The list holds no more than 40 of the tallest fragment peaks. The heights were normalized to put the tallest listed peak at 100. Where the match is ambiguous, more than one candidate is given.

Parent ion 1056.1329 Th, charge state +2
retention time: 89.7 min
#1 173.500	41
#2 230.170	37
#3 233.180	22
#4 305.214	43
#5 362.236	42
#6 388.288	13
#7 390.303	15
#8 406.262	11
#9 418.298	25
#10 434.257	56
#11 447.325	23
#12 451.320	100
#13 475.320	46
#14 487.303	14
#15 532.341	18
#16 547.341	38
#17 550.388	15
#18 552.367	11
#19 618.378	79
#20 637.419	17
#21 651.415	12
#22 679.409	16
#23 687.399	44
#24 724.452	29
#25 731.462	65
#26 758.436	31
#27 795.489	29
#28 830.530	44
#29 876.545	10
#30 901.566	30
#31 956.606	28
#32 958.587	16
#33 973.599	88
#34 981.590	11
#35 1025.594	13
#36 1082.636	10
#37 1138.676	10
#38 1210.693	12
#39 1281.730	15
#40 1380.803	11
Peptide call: [+304.2071]-ELALVAGATSVASSVK[+304.2071] 0.99
Modified residues: a TMTpro tag on the N-terminus and a TMTpro tag on K16 | Elemental formula: C81[13C]14H165N19[15N]4O29 | Calculated monoisotopic mass: 2110.2495 Da | Precursor error: +0.8 ppm | Intensity explained: 54% | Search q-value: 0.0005 | Source protein: E3 ubiquitin-protein ligase BRE1B (Rnf40, Q8CJB9) | Residues: 564-579 | Residues the ladder does not order: S10-V11
Peak labels: 451.320 -> y1, 550.388 -> y2, 637.419 -> y3, 724.452 -> y4, 795.489 -> y5, 981.590 -> y7, 1082.636 -> y8, 1210.693 -> y10, 1281.730 -> y11, 1380.803 -> y12, 434.257 -> b1, 547.341 -> b2, 618.378 -> b3, 731.462 -> b4, 830.530 -> b5, 901.566 -> b6, 958.587 -> b7, 876.545 -> y6-H2O, 406.262 -> a1, 305.214 -> tag ion

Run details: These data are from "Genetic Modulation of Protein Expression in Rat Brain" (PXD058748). The sample analysed here came from Rattus norvegicus. Conditions of this sample: material: whole brain. Enzymatic digestion was performed using trypsin. The fragmentation method was HCD, and the measurements were made on Orbitrap Fusion.